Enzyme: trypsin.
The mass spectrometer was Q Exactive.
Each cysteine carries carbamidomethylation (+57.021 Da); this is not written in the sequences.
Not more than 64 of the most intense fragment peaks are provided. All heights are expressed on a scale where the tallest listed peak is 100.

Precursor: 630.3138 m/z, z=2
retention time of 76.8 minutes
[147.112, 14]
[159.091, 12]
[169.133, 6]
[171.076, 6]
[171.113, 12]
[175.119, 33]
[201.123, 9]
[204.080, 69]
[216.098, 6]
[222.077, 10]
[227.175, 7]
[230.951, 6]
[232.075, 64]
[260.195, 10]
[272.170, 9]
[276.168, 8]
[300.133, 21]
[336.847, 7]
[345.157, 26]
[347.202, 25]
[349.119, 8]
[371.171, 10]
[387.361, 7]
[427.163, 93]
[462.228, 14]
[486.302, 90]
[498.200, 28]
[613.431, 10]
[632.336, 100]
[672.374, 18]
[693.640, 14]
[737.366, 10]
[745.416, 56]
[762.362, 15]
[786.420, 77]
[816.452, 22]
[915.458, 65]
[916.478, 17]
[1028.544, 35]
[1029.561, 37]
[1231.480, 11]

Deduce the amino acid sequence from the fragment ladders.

The neutral mass calculated from the precursor m/z 630.3138 and charge 2+ is 1258.613 Da.

The y series is read from the C-terminus and starts from water plus a proton (19.018):
y1 175.119: +156.101 = R
y2 276.168: +101.049 = T
y4 486.302: +210.134 = a gap that could be L/I + P
y5 672.374: +186.072 = W
y6 786.420: +114.046 = N
y7 915.458: +129.038 = E
y8 1028.544: +113.086 = L/I
Delta mass, final y ion to intact peptide (MH+): 231.08 = a gap that could be A + C(+57.02)

From the N-terminus, the b series, with one proton (1.007) as its origin:
b2 232.075: +231.068 = a gap that could be A + C(+57.02)
b3 345.157: +113.082 = L/I

From these steps alone: [231.068]LENW[210.134]TR. Mass does not tell L from I, so L stands for either.

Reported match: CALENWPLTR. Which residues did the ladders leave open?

231.068 Da is C[+57.0215]A, whose residues add up to 231.068.
210.134 Da is PL, whose residues add up to 210.137.
Total: 1258.613 Da calculated, 1258.613 Da from the precursor.

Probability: 99%
Annotation: 486.30 = y4, 786.42 = y6, 204.08 = a2, 915.46 = y7, 232.08 = b2, 1028.54 = y8, 175.12 = y1, 345.16 = b3, 672.37 = y5, 159.09 = imm. W, 276.17 = y2